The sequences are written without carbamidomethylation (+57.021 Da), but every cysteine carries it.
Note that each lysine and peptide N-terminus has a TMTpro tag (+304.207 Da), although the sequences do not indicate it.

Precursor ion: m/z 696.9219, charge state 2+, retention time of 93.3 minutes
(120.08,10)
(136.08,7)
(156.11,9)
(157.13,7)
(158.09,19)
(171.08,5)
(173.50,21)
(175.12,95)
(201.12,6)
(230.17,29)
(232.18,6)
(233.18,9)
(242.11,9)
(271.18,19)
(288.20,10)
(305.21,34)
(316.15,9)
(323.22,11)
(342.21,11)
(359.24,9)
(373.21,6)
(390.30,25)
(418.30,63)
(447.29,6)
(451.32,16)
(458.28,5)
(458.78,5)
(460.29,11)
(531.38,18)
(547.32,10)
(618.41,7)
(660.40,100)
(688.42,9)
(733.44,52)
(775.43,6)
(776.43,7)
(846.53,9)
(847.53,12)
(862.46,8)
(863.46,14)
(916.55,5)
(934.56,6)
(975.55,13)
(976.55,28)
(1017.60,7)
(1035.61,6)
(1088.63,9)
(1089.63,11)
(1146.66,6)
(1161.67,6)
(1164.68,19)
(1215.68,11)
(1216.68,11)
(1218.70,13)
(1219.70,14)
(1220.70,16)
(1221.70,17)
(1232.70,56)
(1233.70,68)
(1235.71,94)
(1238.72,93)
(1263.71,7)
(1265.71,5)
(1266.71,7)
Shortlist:
* LLSDISTALR (confidence 99%)
Calculated mass: 1391.8309 Da
Explained intensity: 43%
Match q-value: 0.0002
Protein: Ras/Rap GTPase-activating protein SynGAP (Syngap1, Q9QUH6)
Organism: Rattus norvegicus
Stretches of unproven order: none
Peak identities: 158.09 = y1-17 | 175.12 = y1 | 271.18 = y2-17 | 288.20 = y2 | 305.21 = cleaved tag | 316.15 = internal LSD | 342.21 = y3-17 | 359.24 = y3 | 373.21 = internal ISTA | 390.30 = a1 | 418.30 = b1 | 460.29 = y4 | 531.38 = b2 | 547.32 = y5 | 618.41 = b3 | 660.40 = y6 | 733.44 = b4 | 775.43 = y7 | 846.53 = b5 | 862.46 = y8 | 975.55 = y9

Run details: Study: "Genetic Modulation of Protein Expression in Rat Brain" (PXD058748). The sample was prepared from Rattus norvegicus. Experimental condition: material: whole brain. enzyme=trypsin. Spectra were acquired by HCD fragmentation; the instrument was Orbitrap Fusion.